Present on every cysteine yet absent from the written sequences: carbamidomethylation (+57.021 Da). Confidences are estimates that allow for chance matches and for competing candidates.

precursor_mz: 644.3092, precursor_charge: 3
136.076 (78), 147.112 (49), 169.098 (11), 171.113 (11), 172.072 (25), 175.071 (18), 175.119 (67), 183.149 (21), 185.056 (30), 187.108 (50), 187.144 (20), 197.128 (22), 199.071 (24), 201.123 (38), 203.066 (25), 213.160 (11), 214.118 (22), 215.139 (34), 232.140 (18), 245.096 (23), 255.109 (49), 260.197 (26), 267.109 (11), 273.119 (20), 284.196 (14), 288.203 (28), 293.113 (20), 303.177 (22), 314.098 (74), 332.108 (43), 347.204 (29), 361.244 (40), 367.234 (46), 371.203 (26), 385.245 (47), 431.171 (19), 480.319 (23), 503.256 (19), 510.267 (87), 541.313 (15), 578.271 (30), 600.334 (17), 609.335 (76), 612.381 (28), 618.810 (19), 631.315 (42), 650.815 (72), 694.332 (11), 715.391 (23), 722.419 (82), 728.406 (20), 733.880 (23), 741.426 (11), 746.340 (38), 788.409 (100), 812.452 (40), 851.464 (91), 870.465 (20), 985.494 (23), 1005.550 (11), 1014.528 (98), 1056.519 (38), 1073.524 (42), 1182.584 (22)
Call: DSEVLSPM[Oxidation]ADESLAVSHK [0.99]
Mods: oxidation on M8
Elemental formula: C80H131N21O32S
Calculated mass: 1929.8990 Da
Explained intensity: 23%
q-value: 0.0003
Protein: Ankyrin-2 (Ank2, Q8C8R3)
Neutral mass: 1929.906 Da
Assignments:
136.076 (78) none, 147.112 (49) y1, 169.098 (11) none, 171.113 (11) none, 172.072 (25) none, 175.071 (18) a2, 175.119 (67) none, 183.149 (21) none, 185.056 (30) b2-H2O, 187.108 (50) none, 187.144 (20) none, 197.128 (22) none, 199.071 (24) none, 201.123 (38) none, 203.066 (25) b2, 213.160 (11) none, 214.118 (22) none, 215.139 (34) none, 232.140 (18) none, 245.096 (23) none, 255.109 (49) none, 260.197 (26) none, 267.109 (11) none, 273.119 (20) none, 284.196 (14) internal-LAV, 288.203 (28) none, 293.113 (20) none, 303.177 (22) none, 314.098 (74) b3-H2O, 332.108 (43) b3, 347.204 (29) none, 361.244 (40) none, 367.234 (46) none, 371.203 (26) y3, 385.245 (47) none, 431.171 (19) b4, 480.319 (23) none, 503.256 (19) none, 510.267 (87) none, 541.313 (15) y5, 578.271 (30) none, 600.334 (17) none, 609.335 (76) none, 612.381 (28) none, 618.810 (19) y12-CH4SO++, 631.315 (42) none, 650.815 (72) y12++, 694.332 (11) y13++, 715.391 (23) none, 722.419 (82) none, 728.406 (20) none, 733.880 (23) none, 741.426 (11) y7, 746.340 (38) none, 788.409 (100) none, 812.452 (40) none, 851.464 (91) none, 870.465 (20) y8, 985.494 (23) y9, 1005.550 (11) none, 1014.528 (98) none, 1056.519 (38) y10, 1073.524 (42) none, 1182.584 (22) none

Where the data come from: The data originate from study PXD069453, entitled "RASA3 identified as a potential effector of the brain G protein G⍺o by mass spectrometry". Sample source (organism): Mus musculus. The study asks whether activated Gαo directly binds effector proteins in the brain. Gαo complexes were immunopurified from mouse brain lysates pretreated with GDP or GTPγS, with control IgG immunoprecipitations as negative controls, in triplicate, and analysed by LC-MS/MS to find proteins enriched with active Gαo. The sample: material: whole brain lysate immunoprecipitate; treatment: anti-Gαo IP, GDP; dose: 100 µM nucleotide; extract: gel plug in-gel tryptic digest. The sample was digested using trypsin. For these measurements the instrument was Q Exactive Plus and fragmentation was done by HCD.